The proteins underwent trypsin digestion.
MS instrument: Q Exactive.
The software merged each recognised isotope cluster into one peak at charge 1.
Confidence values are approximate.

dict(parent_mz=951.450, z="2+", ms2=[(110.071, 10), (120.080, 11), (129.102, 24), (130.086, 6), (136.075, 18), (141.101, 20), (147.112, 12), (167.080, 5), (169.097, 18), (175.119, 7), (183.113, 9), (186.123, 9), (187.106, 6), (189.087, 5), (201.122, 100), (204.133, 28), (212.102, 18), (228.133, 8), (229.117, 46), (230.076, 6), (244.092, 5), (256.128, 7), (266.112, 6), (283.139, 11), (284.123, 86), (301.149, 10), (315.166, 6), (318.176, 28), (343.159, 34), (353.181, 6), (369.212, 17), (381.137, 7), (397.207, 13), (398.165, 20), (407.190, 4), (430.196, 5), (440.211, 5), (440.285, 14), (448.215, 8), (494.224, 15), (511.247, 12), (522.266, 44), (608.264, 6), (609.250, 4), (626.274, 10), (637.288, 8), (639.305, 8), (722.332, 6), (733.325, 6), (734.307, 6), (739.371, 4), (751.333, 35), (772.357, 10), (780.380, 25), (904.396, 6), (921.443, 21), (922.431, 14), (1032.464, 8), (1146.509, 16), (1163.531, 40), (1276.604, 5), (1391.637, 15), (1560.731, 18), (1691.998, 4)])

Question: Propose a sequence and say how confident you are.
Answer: DLNPADINQGINDGFNGK
Confidence in the match: secure
Next best: none

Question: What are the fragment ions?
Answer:
147.112: y1
204.133: y2
318.176: y3
522.266: y5
637.288: y6
751.333: y7
921.443: y9
1163.531: y11
1276.604: y12
1391.637: y13
780.380: y15++
229.117: b2
343.159: b3
440.211: b4
511.247: b5
626.274: b6
739.371: b7
129.102: y1-H2O
130.086: y1-NH3
186.123: y2-H2O
187.106: y2-NH3
301.149: y3-NH3
448.215: y4-NH3
733.325: y7-H2O
734.307: y7-NH3
904.396: y9-NH3
1032.464: y10-NH3
1146.509: y11-NH3
494.224: b5-NH3
608.264: b6-H2O
609.250: b6-NH3
722.332: b7-NH3
201.122: a2
315.166: a3
141.101: internal PA-CO
169.097: internal PA
212.102: internal NP
228.133: internal LN
230.076: internal ND
283.139: internal NPA
284.123: internal PAD
397.207: internal PADI
398.165: internal NPAD
639.305: internal PADINQ
120.080: imm(F)